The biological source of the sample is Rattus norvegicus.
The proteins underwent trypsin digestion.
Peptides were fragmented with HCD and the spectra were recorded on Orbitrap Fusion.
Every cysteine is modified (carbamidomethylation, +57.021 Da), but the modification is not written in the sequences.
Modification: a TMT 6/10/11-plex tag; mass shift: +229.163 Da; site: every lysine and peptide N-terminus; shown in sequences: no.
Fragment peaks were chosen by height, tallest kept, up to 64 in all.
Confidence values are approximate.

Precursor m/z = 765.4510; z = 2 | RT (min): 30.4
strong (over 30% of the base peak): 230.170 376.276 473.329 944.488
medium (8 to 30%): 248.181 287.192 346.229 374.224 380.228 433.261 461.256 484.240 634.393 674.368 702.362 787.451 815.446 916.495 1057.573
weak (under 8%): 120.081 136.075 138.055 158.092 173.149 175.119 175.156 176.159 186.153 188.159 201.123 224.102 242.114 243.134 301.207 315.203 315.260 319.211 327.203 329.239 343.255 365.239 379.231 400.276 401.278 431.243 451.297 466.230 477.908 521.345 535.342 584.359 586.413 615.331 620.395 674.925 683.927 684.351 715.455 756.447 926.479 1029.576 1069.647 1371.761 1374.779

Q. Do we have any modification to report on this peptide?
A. No reportable modification.

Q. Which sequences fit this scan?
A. GSSPGSLEIPK
Reliability: confident

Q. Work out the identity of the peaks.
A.
mz,ion
201.12,internal SL
224.10,internal SPG-H2O
230.17,whole tag
242.11,internal SPG
243.13,internal LE
287.19,b1
346.23,a2
374.22,b2
376.28,y1
433.26,a3
461.26,b3
473.33,y2
484.24,internal PGSLE
586.41,y3
615.33,b5
674.37,a6
684.35,b6-H2O
702.36,b6
715.46,y4
756.45,prec-H2O++
787.45,a7
815.45,b7
916.50,a8
926.48,b8-H2O
944.49,b8
1029.58,a9
1057.57,b9
1069.65,y8

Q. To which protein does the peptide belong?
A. Ral GTPase-activating protein subunit alpha-1 (Ralgapa1, O55007), residues 858 to 868 (other genes whose proteins hold it: 1).

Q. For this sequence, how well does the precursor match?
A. Using the theoretical m/z of 765.4506, one obtains an error of +0.5 ppm.

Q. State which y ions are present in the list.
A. y1, y2, y3, y4 and y8.